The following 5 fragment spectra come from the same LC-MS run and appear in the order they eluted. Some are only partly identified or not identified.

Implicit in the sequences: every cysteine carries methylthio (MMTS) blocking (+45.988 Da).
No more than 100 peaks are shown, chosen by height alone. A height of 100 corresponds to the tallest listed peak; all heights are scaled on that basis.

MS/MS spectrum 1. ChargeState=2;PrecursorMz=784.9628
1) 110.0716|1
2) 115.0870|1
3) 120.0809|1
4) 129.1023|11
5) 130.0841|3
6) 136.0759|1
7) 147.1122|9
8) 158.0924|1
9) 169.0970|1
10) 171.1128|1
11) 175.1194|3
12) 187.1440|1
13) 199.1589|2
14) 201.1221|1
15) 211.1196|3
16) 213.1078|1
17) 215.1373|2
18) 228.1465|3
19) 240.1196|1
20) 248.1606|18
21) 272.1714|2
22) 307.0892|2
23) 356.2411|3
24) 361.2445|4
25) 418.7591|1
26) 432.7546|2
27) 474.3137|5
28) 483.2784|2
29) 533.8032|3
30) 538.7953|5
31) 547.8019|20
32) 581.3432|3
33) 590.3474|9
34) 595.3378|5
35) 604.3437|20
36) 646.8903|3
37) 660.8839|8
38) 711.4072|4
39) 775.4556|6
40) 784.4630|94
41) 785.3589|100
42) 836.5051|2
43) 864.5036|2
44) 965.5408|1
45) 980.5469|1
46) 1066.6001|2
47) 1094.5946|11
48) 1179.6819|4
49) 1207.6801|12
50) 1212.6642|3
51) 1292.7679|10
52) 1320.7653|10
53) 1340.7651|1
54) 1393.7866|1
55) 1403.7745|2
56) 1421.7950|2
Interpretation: ARKPAGPSVTELITK selected as M+1 - secure
Interpreted peaks: 129.10 y1-H2O | 130.08 y1-NH3 | 147.11 y1 | 169.10 PA internal | 187.14 IT-CO internal | 201.12 VT internal | 211.12 b2-NH3 | 215.14 IT internal | 228.15 b2 | 248.16 y2 | 356.24 b3 | 361.24 y3 | 432.75 b9 2+ | 483.28 b10 2+ | 538.80 b11-H2O 2+ | 547.80 b11 2+ | 581.34 b6 | 595.34 b12-H2O 2+ | 604.34 b12 2+ | 660.88 b13 2+ | 711.41 b14 2+ | 775.46 p-H2O 2+ | 784.46 p 2+ | 836.51 a9 | 864.50 b9 | 965.54 b10 | 1066.60 a11 | 1094.59 b11 | 1179.68 a12 | 1207.68 b12 | 1212.66 y12 | 1292.77 a13 | 1320.77 b13 | 1340.77 y13 | 1421.80 b14

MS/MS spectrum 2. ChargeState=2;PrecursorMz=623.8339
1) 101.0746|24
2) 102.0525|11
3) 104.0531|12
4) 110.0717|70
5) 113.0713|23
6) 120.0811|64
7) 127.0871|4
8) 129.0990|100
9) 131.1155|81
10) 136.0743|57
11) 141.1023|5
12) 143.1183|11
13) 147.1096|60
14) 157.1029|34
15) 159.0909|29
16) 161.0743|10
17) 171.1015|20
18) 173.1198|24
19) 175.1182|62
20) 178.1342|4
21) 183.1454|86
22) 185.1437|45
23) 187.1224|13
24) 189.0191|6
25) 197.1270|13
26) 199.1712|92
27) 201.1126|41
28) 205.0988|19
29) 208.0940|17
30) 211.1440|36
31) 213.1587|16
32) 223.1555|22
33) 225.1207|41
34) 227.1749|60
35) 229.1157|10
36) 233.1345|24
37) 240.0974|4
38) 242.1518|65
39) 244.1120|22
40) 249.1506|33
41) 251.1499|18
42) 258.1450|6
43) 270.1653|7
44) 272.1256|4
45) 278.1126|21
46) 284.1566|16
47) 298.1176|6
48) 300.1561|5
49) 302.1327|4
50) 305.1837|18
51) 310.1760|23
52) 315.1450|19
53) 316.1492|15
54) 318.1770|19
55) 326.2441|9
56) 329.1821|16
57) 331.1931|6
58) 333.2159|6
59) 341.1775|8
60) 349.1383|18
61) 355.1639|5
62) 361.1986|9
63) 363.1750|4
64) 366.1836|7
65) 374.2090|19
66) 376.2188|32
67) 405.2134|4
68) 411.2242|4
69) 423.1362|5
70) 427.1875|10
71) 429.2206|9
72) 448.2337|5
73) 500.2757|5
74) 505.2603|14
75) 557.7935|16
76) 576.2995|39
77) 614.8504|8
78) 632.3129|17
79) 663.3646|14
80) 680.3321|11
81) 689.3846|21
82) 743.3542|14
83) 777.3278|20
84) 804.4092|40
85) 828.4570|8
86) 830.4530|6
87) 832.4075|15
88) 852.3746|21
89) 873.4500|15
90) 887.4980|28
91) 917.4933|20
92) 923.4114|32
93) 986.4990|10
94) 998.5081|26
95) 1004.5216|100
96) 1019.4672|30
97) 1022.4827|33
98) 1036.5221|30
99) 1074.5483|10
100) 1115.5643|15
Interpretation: LQSLDLAEASAK selected as M+1 - probable
From protein: Laminin subunit beta-1 (LAMB1, A0A8V0Y380)
Position in protein: 1384-1395
Interpreted peaks: 225.12 b2-NH3 | 242.15 b2 | 305.18 y3 | 329.18 b3 | 376.22 y4 | 505.26 y5 | 557.79 y11-H2O 2+ | 576.30 y6 | 689.38 y7 | 804.41 y8 | 917.49 y9 | 1004.52 y10 | 1115.56 y11-NH3

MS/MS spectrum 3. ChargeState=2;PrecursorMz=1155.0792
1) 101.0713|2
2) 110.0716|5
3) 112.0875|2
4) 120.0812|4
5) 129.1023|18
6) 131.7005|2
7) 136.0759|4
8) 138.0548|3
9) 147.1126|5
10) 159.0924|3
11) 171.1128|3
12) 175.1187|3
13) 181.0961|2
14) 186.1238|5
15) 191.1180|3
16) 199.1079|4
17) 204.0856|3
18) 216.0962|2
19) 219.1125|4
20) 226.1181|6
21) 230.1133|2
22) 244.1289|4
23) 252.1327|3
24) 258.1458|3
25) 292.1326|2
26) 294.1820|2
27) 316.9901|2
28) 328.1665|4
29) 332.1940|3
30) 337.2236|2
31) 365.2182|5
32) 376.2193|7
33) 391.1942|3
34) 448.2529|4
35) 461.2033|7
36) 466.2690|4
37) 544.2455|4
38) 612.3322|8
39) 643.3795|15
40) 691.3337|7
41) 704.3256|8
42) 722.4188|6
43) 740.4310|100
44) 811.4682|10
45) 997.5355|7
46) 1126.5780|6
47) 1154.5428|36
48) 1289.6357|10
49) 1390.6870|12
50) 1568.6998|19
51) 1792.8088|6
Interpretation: KDPTFDTITYEWAPPGLTQK selected as M+1 - secure
From protein: LIM and cysteine rich domains 1 (LMCD1, E1BQR6)
Position in protein: 104-123
Interpreted peaks: 101.07 imm(Q) | 120.08 imm(F) | 129.10 y1-H2O | 136.08 imm(Y) | 147.11 y1 | 159.09 imm(W) | 171.11 GL internal | 181.10 PT-H2O internal | 199.11 PT internal | 226.12 b2-H2O | 230.11 TQ internal | 244.13 b2 | 252.13 PPG internal | 258.15 y2-NH3 | 365.22 PPGL internal | 376.22 y3 | 461.20 DPTF internal | 466.27 PPGLT internal | 643.38 y6 | 704.33 b6 | 722.42 y7-H2O | 740.43 y7 | 811.47 y8 | 997.54 y9 | 1126.58 y10 | 1289.64 y11 | 1390.69 y12 | 1568.70 b13

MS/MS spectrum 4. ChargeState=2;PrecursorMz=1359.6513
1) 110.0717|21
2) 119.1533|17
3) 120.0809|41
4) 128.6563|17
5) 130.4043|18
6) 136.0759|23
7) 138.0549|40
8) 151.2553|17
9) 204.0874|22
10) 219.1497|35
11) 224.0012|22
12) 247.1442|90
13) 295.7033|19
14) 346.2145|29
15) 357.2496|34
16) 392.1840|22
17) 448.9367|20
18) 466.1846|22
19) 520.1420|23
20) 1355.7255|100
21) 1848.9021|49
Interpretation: FVVYEEDMFSDPNFLAHATFPIK selected as M+1 - uncertain
Interpreted peaks: 110.07 imm(H) | 120.08 imm(F) | 136.08 imm(Y) | 219.15 a2 | 247.14 b2 | 346.21 b3 | 357.25 y3 | 392.18 VYE internal | 1355.73 y12

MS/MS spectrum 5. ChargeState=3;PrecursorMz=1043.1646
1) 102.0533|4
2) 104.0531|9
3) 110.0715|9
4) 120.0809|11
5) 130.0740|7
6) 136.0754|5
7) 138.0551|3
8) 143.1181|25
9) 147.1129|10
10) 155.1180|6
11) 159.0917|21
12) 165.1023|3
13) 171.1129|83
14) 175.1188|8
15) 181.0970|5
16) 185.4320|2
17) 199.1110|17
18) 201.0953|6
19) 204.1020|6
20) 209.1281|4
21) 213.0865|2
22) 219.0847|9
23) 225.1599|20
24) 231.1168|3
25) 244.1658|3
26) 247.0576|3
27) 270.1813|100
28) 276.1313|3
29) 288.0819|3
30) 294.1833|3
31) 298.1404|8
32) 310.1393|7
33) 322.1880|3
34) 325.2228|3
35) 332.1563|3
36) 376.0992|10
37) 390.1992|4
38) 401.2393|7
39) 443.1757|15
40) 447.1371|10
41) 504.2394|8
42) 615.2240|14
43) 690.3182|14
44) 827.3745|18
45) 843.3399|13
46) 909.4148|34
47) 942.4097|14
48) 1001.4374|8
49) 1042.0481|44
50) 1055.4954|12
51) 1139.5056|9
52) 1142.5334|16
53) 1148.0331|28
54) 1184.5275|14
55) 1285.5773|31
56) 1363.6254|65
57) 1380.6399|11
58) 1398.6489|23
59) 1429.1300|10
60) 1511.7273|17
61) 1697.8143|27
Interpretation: AVVMPTEDGDVESVWLLTEIDHWNNEK selected as M+1 - secure
From protein: Tumor protein p63 regulated 1 like (TPRG1L, F1P107)
Position in protein: 78-104
Interpreted peaks: 102.05 imm(E) | 104.05 imm(M) | 110.07 imm(H) | 143.12 a2 | 147.11 y1 | 159.09 imm(W) | 171.11 b2 | 231.12 VM internal | 270.18 b3 | 288.08 DGD internal | 390.20 y3 | 443.18 PTED internal | 504.24 y4 | 615.22 PTEDGD internal | 690.32 y5 | 827.37 y6 | 942.41 y7 | 1055.50 y8 | 1142.53 y19 2+ | 1184.53 y9 | 1285.58 y10 | 1363.63 y23 2+ | 1380.64 y11-H2O | 1398.65 y11 | 1429.13 y24 2+ | 1511.73 y12 | 1697.81 y13

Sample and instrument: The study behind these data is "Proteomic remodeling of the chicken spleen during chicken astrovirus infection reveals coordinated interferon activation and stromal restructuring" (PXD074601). Organism(s): Gallus gallus. Recorded for this sample: strain: specific-pathogen-free White Leghorn; material: spleen; time: 4 days post-infection. Enzymatic digestion was performed using trypsin. Spectrometer: Q Exactive.